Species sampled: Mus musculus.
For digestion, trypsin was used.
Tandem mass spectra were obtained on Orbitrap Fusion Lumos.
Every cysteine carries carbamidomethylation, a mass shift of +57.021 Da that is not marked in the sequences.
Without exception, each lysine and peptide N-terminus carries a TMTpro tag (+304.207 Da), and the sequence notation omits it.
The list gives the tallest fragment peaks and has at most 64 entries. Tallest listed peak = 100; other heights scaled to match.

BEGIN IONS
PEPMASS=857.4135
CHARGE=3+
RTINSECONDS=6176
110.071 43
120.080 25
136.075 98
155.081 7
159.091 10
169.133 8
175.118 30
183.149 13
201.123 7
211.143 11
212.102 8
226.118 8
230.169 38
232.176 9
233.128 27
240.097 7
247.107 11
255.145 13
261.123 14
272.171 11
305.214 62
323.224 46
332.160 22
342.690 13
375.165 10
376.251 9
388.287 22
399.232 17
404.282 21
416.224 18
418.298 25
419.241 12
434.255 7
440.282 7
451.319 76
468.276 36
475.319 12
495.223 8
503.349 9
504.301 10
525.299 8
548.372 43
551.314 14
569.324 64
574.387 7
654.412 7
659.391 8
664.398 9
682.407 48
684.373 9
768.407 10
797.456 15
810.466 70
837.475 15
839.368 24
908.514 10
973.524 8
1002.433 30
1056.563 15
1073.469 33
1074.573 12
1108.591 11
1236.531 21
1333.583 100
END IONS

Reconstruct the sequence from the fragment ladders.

The precursor sits at m/z 857.4135 with charge 3+, so the neutral mass is 2569.219 Da.

y fragments, read from the C-terminus, starting with one water and one proton (19.018):
y1 175.118: +156.100 = R
y2 272.171: +97.053 = P
y4 416.224: +144.053 = perhaps G + S (order unknown)
y? 839.368: +423.144 = a gap (residues unknown)
y? 1002.433: +163.065 = Y
y? 1073.469: +71.036 = A
y? 1236.531: +163.062 = Y
y? 1333.583: +97.052 = P
The last y ion falls 1236.64 short of MH+, which corresponds to a gap (residues unknown)

b-ion series, N-terminus onward, starting at 1.007 (a proton):
b1 468.276: +467.269 = Y with the terminal +304.21
b2 569.324: +101.048 = T
b3 682.407: +113.083 = L/I
b4 810.466: +128.059 = Q
b5 973.524: +163.058 = Y
b6 1074.573: +101.049 = T

The complement of y 1333.583 lies 163.08 from b 1074.573: Y

Result: YTLQYTYPYAY[423.144 Da][144.053 Da]PR, incomplete where a mass is shown. L = Leu or Ile.

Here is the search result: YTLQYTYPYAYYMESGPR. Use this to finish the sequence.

423.144: YME, 423.146 by calculation
144.053: SG, 144.053 by calculation
Its calculated mass is 2569.216 Da, and the precursor gives 2569.219.

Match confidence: almost certain
Interpreted peaks:
y(1): 175.118
y(2): 272.171
y(4): 416.224
y(7): 839.368
y(8): 1002.433
y(9): 1073.469
y(10): 1236.531
y(11): 1333.583
b(1): 468.276
b(2): 569.324
b(3): 682.407
b(4): 810.466
b(5): 973.524
b(6): 1074.573
y(2)-17: 255.145
b(2)-18: 551.314
b(3)-18: 664.398
b(6)-18: 1056.563
a(1): 440.282
a(3): 654.412
int(GP): 155.081
int(YP-28): 233.128
int(YP): 261.123
int(PYA): 332.160
int(YPYA): 495.223
Y immonium: 136.075
intact tag: 305.214